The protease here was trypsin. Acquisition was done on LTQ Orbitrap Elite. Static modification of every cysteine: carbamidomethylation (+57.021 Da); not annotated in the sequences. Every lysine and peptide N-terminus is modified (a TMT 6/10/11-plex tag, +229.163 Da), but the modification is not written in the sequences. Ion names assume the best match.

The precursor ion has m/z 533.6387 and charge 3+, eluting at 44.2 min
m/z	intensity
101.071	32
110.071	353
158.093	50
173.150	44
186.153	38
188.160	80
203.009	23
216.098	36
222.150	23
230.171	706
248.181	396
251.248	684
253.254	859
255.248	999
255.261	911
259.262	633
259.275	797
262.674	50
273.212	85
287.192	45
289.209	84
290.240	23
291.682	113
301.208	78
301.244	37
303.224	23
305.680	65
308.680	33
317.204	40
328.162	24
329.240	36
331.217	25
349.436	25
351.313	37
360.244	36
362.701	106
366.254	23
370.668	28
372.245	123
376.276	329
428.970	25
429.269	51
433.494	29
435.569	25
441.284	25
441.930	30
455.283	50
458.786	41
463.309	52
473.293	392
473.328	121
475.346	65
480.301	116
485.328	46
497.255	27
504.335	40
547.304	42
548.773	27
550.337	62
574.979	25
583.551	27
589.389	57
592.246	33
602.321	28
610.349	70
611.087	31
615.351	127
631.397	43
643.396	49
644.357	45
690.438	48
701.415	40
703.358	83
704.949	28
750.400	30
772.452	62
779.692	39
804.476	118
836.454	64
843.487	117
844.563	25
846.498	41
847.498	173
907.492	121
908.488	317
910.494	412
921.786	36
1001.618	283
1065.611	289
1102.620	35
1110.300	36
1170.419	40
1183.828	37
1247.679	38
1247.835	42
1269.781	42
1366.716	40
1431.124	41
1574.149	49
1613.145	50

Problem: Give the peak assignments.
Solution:
immonium H 110.071
tag ion 230.171
a1 273.212
b1 301.208
b4^2 305.680
b5^2 362.701
b2 372.245
y1 376.276
b3-H2O 455.283
b3 473.293
y2 475.346
b8-NH3^2 497.255
y3 589.389
b4 610.349
y4 690.438
y5 804.476

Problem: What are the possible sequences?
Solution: AATHNANTNVK
Certainty: 99%
Not ruled out: -